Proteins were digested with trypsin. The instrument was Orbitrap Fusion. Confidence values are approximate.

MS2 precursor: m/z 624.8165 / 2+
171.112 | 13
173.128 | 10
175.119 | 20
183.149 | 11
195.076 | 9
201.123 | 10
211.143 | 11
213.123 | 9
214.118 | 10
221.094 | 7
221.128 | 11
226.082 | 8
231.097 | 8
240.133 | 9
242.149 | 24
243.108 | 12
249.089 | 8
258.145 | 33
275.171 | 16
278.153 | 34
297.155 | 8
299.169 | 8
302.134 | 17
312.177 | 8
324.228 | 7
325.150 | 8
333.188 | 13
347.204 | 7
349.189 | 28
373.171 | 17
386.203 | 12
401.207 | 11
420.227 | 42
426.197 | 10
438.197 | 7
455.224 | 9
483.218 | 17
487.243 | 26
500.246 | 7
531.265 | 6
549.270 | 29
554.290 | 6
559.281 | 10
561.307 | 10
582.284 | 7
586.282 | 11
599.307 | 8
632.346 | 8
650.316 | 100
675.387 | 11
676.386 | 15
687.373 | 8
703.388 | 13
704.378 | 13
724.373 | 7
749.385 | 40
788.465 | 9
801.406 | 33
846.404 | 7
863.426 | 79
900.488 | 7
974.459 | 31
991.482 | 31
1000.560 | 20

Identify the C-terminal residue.
Lysine, i.e. K.

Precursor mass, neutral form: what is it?
1247.618 Da; that is (m/z − 1.00728) times 2.

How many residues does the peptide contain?
Length: 12 residues.

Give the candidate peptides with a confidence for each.
SGLQNVTEAAMK, probability 99%

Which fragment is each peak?
y6: 650.316
y8: 863.426
y4: 420.227
y7: 749.385
y2: 278.153
b3: 258.145
y9-NH3: 974.459
y9: 991.482
y5: 549.270
y3: 349.189
y9-H2O 2+: 487.243
internal LQ: 242.149
b5-NH3: 483.218
internal TEA: 302.134
internal TEAA: 373.171
internal GL: 171.112
internal QN: 243.108
b4: 386.203
internal NV: 214.118
internal VT: 201.123
internal VT-CO: 173.128
b3-H2O: 240.133
internal GLQ: 299.169
internal TE: 231.097
y8-NH3: 846.404
b6-NH3: 582.284
b5: 500.246

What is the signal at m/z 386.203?
The peak at m/z 386.203 is the ion b4, which here means the first 4 residues (SGLQ), charge 1+.

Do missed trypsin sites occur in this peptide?
No missed sites.

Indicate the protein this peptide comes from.
Chaperone protein DnaK (dnaK, Q5LWJ6, Ruegeria pomeroyi), residues 583 to 594.